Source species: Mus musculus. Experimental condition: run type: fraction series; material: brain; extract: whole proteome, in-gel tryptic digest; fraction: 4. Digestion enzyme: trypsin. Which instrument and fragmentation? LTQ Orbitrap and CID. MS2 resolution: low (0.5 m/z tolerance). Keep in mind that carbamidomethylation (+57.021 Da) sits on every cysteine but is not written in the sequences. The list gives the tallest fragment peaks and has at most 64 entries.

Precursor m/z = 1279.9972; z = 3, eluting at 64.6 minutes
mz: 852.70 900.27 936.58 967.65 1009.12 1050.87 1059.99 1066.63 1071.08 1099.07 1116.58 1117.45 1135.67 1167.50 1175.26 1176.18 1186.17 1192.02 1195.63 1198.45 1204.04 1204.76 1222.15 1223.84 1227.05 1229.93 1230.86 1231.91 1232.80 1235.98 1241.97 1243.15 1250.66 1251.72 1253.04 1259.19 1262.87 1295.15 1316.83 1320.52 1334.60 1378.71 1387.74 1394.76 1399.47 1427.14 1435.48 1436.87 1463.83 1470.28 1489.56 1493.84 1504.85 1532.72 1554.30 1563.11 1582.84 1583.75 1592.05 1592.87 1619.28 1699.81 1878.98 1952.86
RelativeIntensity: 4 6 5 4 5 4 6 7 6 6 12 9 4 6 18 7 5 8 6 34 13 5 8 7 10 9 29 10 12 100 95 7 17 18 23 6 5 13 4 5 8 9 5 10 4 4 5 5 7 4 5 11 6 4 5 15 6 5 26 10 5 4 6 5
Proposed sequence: SSVLSQLHDVTNLSTPTHVTLSAAKPPSAAGNPGGESIP
Estimated probability: 90%
Modified residues: none
Error: +4.0 ppm
From protein: Calcium-transporting ATPase (Atp2b3, A2ALL9)
Neutral mass: 3836.970 Da
Assigned peaks:
ion	m/z
b9	967.65
b19(2+)	1009.12
b10	1066.63
b21(2+) or y34-H2O(3+)	1116.58
b11	1167.50
b36(3+)	1175.26
b37(3+)	1204.04
b24(2+)	1230.86
b38-H2O(3+) or b38-NH3(3+)	1235.98
b38(3+)	1241.97
y14	1250.66
b25(2+)	1295.15
b26-H2O(2+) or b26-NH3(2+)	1334.60
y15	1378.71
b13	1394.76
b28(2+)	1435.48
b14-H2O	1463.83
y31(2+)	1493.84
b15	1582.84
b15 M+1	1583.75
b32(2+)	1592.05